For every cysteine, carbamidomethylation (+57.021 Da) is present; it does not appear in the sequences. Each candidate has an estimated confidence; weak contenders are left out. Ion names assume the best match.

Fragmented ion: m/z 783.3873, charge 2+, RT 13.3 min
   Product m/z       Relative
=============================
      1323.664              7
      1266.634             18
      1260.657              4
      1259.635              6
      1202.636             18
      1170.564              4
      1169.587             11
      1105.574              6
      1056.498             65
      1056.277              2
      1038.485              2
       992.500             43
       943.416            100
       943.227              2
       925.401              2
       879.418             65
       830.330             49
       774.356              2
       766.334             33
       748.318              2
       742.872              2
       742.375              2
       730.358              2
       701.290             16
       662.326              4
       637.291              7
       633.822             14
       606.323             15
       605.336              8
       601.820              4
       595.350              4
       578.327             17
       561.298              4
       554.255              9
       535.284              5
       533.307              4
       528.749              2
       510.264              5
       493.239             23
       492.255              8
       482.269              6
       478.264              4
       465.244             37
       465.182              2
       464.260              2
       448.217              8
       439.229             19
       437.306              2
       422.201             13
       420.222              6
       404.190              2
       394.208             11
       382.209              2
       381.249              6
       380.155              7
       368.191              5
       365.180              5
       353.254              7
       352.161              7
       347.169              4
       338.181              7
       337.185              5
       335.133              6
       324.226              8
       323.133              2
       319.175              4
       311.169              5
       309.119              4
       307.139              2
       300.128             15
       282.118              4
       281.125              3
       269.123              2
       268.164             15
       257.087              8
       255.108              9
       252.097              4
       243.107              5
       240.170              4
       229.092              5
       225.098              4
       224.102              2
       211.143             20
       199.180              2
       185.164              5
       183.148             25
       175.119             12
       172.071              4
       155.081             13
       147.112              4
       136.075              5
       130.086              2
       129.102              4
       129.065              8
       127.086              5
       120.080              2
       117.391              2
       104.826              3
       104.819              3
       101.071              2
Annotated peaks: 175.12 is y_1 | 338.18 is y_2 | 439.23 is y_3 | 554.26 is y_4 | 701.29 is y_5 | 830.33 is y_6 | 943.42 is y_7 | 1056.50 is y_8 | 528.75 is y_8++ | 1169.59 is y_9 | 1266.63 is y_10 | 633.82 is y_10++ | 1323.66 is y_11 | 662.33 is y_11++ | 129.07 is b_2 | 243.11 is b_3 | 300.13 is b_4 | 510.26 is b_6 | 422.20 is y_3-NH3 | 637.29 is y_5-CH4SO | 766.33 is y_6-CH4SO | 879.42 is y_7-CH4SO | 925.40 is y_7-H2O | 992.50 is y_8-CH4SO | 1038.49 is y_8-H2O | 1202.64 is y_10-CH4SO | 601.82 is y_10-CH4SO++ | 225.10 is b_3-H2O | 282.12 is b_4-H2O | 380.16 is b_5-NH3 | 492.26 is b_6-H2O | 493.24 is b_6-NH3 | 605.34 is b_7-H2O | 606.32 is b_7-NH3 | 101.07 is a_2 | 482.27 is a_6 | 127.09 is GP-CO internal | 155.08 is GP internal | 172.07 is GN internal | 183.15 is PI-CO internal | 211.14 is PI internal | 229.09 is GNG internal | 268.16 is GPI internal | 269.12 is NGP internal | 324.23 is PII internal | 381.25 is GPII internal | 382.21 is NGPI internal | 136.08 is imm Y
Peptide: AGNGPIILEM(ox)DTYR
Assignment confidence: near certain
Alternative assignments: none
Elemental formula: C67H108N18O23S | Calculated monoisotopic mass: 1564.7555 Da | Precursor mass error: +2.9 ppm | Explained intensity: 74% | Bonds covered: 12 of 13 | From protein: Pyruvate dehydrogenase E1 component subunit alpha, mitochondrial (pdhA, Q54C70) | Protein positions: 266-279 | Protein's organism: Dictyostelium discoideum | Measured neutral mass: 1564.760 Da

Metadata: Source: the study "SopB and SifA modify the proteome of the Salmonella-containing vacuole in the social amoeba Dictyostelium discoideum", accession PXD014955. The study's record names Dictyostelium discoideum and Salmonella enterica subsp. enterica serovar Typhimurium str. 14028S. Recorded for this sample: fraction: gel slice 7. Peptides were produced with trypsin as the protease. Acquisition: HCD on Q Exactive.